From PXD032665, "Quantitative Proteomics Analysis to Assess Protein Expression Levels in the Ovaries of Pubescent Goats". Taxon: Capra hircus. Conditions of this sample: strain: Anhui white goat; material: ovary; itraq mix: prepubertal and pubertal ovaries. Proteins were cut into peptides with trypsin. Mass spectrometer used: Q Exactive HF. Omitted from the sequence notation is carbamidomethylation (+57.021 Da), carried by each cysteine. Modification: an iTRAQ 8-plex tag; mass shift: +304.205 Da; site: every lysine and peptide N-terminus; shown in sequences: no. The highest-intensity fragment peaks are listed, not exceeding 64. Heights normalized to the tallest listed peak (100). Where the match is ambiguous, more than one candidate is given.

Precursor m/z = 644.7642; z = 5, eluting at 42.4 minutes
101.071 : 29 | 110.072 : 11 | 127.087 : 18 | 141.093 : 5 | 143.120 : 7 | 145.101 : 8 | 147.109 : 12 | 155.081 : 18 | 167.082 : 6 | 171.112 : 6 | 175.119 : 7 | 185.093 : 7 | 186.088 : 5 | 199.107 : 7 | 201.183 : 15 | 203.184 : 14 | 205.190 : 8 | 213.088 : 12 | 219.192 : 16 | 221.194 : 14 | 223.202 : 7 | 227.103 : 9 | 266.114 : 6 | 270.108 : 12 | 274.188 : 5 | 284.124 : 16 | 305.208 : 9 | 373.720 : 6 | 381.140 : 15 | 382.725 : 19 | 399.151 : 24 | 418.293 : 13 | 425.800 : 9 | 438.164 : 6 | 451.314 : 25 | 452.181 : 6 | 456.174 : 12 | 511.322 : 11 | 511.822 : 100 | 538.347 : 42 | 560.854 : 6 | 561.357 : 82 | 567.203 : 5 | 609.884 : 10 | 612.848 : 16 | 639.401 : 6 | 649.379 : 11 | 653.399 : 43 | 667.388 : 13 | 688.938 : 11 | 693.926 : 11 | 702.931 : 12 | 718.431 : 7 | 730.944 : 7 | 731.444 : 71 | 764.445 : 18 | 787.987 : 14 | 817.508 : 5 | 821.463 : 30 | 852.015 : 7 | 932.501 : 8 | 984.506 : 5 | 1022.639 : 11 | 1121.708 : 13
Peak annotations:
451.314: y1
538.347: y2
667.388: y3
764.445: y4
382.725: y4²⁺
821.463: y5
418.293: b1
425.800: b2²⁺
1022.639: b4
511.822: b4²⁺
1121.708: b5
561.357: b5²⁺
609.884: b6²⁺
653.399: b7²⁺
702.931: b8²⁺
731.444: b9²⁺
787.987: b10²⁺
852.015: b11²⁺
649.379: y3-H2O
373.720: y4-H2O²⁺
932.501: y6-NH3
693.926: b8-H2O²⁺
127.087: int GP-CO
155.081: int GP
167.082: int PS-H2O
171.112: int GL
185.093: int PS
186.088: int QG
199.107: int PE-CO
213.088: int PD
227.103: int PE
270.108: int GPD
284.124: int PDA
399.151: int PDAD
101.071: imm Q
305.208: intact tag
Top candidate: IKGDVPSVGLQGPDADLQGPESK (secure)
Modifications: only the fixed ones
Calculated mass: 3218.7915 Da
Bonds covered: 15 of 22
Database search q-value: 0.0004
Taxon: Capra hircus
Measured neutral mass: 3218.785 Da
Order not shown by the fragments: G3-D4, G12-Q18